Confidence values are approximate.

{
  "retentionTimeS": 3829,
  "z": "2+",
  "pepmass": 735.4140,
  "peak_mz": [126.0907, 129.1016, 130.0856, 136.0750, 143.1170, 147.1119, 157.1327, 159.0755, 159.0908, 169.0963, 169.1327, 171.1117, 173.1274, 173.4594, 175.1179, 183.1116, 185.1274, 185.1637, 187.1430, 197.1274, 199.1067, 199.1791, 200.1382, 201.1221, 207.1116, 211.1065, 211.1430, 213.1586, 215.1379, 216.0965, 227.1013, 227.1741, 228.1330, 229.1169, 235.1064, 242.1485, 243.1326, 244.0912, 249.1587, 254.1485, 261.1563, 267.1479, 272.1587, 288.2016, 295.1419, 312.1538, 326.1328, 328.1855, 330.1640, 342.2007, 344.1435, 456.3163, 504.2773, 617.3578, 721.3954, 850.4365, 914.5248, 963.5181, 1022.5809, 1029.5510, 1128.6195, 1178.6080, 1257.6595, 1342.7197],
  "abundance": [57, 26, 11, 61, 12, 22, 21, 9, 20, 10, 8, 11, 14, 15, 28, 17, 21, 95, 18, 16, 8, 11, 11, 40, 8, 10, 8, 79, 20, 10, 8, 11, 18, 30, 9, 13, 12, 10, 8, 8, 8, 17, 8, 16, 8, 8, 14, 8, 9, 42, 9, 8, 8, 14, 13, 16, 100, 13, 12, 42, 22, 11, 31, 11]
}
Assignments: 914.52 (y8), 185.16 (a2), 213.16 (b2), 1029.55 (y9), 342.20 (b3), 1257.66 (y11), 175.12 (y1), 1128.62 (y10), 288.20 (y2), 617.36 (y5), 326.13 (int(EVD-H2O)), 330.16 (int(LSE)), 344.14 (int(EVD)), 312.15 (int(VDP)), 504.28 (y4), 328.19 (int(VEV))
Rank 1: IVEVDPTVLSELR
Reliability: 99%
Molecular formula: C65H112N16O22 | Intensity explained: 41% | Bonds covered: 8 of 12 | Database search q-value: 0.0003 | Observed mass: 1468.813 Da | Residues the ladder does not order: I1-V2, P6-V8, S10-E11

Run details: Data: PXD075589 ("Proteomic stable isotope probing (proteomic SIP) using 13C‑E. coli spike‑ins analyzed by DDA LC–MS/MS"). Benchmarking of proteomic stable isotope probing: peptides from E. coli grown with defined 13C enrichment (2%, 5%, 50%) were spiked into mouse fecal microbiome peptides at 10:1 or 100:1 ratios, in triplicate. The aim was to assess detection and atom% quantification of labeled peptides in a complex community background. Protease: trypsin. MS/MS on Orbitrap Fusion, fragmentation by HCD.